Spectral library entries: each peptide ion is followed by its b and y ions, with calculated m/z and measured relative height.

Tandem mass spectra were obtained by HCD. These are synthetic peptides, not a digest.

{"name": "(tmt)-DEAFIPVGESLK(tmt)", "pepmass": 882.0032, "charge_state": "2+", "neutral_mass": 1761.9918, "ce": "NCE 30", "ms2": [[345.197, 130, "b1"], [376.276, 160, "y1"], [474.240, 130, "b2"], [479.792, 20, "y7++"], [489.360, 50, "y2"], [545.277, 150, "b3"], [576.392, 120, "y3"], [692.345, 490, "b4"], [705.434, 20, "y4"], [762.456, 140, "y5"], [805.429, 829, "b5"], [861.524, 30, "y6"], [902.482, 20, "b6"], [958.577, 999, "y7"], [1001.551, 60, "b7"], [1071.661, 110, "y8"], [1187.615, 40, "b9"], [1218.729, 60, "y9"], [1274.647, 10, "b10"], [1289.767, 50, "y10"], [1387.731, 20, "b11"], [1418.809, 30, "y11"]]}

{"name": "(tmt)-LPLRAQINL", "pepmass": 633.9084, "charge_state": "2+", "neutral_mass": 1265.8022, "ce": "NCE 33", "ms2": [[132.102, 20, "y1"], [246.145, 120, "y2"], [343.254, 999, "b1"], [355.250, 70, "b4++"], [359.229, 30, "y3"], [390.768, 50, "b5++"], [440.307, 10, "b2"], [454.798, 90, "b6++"], [462.785, 20, "y8++"], [487.287, 10, "y4"], [511.340, 120, "b7++"], [553.391, 50, "b3"], [568.361, 440, "b8++"], [709.492, 10, "b4"], [714.426, 10, "y6"], [827.510, 10, "y7"], [908.588, 20, "b6"], [924.562, 749, "y8"], [1021.672, 20, "b7"]]}

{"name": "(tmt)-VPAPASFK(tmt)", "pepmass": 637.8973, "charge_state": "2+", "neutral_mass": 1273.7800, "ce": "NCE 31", "ms2": [[329.239, 579, "b1"], [376.276, 60, "y1"], [389.737, 100, "y5++"], [425.255, 20, "y6++"], [426.291, 20, "b2"], [473.782, 40, "y7++"], [497.328, 60, "b3"], [523.344, 50, "y2"], [610.376, 90, "y3"], [665.418, 20, "b5"], [681.413, 30, "y4"], [752.450, 10, "b6"], [778.466, 310, "y5"], [849.503, 50, "y6"], [946.556, 999, "y7"]]}

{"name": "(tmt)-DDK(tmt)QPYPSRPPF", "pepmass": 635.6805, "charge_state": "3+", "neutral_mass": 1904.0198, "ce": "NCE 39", "ms2": [[166.086, 30, "y1"], [263.139, 849, "y2"], [345.197, 280, "b1"], [350.692, 20, "y6++"], [360.192, 999, "y3"], [409.245, 270, "b3++"], [460.224, 529, "b2"], [473.274, 789, "b4++"], [516.293, 110, "y4"], [521.800, 170, "b5++"], [603.325, 420, "y5"], [651.858, 10, "b7++"], [695.374, 90, "b8++"], [700.378, 320, "y6"], [723.409, 130, "y10++"], [773.425, 30, "b9++"], [780.922, 60, "y11++"], [817.482, 20, "b3"], [863.441, 40, "y7"], [945.541, 40, "b4"], [960.494, 260, "y8"], [1088.552, 30, "y9"], [1205.657, 20, "b6"]]}

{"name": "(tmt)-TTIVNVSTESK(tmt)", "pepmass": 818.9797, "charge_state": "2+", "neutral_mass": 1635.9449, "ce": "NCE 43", "ms2": [[331.218, 470, "b1"], [376.276, 450, "y1"], [432.266, 999, "b2"], [463.308, 390, "y2"], [545.350, 709, "b3"], [592.350, 160, "y3"], [644.418, 480, "b4"], [693.398, 140, "y4"], [758.461, 480, "b5"], [780.430, 370, "y5"], [857.529, 130, "b6"], [879.498, 120, "y6"], [944.561, 50, "b7"], [993.541, 140, "y7"], [1092.610, 90, "y8"], [1174.652, 40, "b9"], [1306.742, 30, "y10"]]}

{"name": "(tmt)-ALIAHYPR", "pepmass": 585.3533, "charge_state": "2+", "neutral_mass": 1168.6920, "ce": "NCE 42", "ms2": [[175.119, 170, "y1"], [272.172, 380, "y2"], [301.207, 330, "b1"], [368.239, 200, "b5++"], [414.291, 470, "b2"], [435.235, 40, "y3"], [527.375, 440, "b3"], [572.294, 110, "y4"], [598.413, 999, "b4"], [643.331, 110, "y5"], [735.471, 240, "b5"], [756.415, 80, "y6"], [869.499, 130, "y7"]]}